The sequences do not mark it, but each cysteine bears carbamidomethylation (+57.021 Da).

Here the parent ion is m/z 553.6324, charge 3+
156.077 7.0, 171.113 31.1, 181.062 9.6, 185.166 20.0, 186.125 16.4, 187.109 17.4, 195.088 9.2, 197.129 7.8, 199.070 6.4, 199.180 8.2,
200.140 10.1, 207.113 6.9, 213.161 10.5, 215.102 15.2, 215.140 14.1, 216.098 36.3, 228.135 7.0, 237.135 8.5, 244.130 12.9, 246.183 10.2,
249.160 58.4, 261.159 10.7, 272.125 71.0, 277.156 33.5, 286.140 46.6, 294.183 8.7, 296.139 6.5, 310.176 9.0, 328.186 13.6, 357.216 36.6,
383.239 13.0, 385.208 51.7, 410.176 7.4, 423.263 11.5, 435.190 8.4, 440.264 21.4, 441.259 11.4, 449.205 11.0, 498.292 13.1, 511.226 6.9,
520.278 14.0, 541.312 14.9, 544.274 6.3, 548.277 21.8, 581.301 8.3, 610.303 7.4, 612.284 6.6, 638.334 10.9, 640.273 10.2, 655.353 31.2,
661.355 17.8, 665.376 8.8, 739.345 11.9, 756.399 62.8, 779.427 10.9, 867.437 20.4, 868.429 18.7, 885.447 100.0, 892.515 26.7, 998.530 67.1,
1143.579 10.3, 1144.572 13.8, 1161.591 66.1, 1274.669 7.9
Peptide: IGDVIYIETNTGHVK (high, 99%)
Mods: none | Elemental formula: C74H119N19O24 | Backbone bonds with an ion: 12 of 14 | Order not shown by the fragments: I1-G2, V14-K15
Matched peaks: 171.113 is b2; 185.166 is int. VI-CO; 187.109 is int. DV-CO; 195.088 is int. GH; 213.161 is int. VI; 215.102 is int. DV; 216.098 is int. TN; 237.135 is int. HV; 246.183 is y2; 249.160 is int. IY-CO; 272.125 is int. GDV; 277.156 is int. IY; 286.140 is b3; 328.186 is y6^2; 357.216 is a4; 383.239 is y3; 385.208 is b4; 410.176 is int. NTGH; 440.264 is y4; 498.292 is b5; 541.312 is y5; 581.301 is y10^2; 638.334 is y6-NH3; 655.353 is y6; 661.355 is b6; 756.399 is y7; 867.437 is y8-H2O; 868.429 is y8-NH3; 885.447 is y8; 998.530 is y9; 1143.579 is y10-H2O; 1144.572 is y10-NH3; 1161.591 is y10; 1274.669 is y11

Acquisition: Recorded for this sample: organism: Plasmodium falciparum; strain: NF54; extract: streptavidin pull-down of biotinylated proteins; method: nanoLC-MS/MS Orbitrap Exploris 480 DDA positive mode. Digestion: trypsin. Fragmentation was carried out by HCD.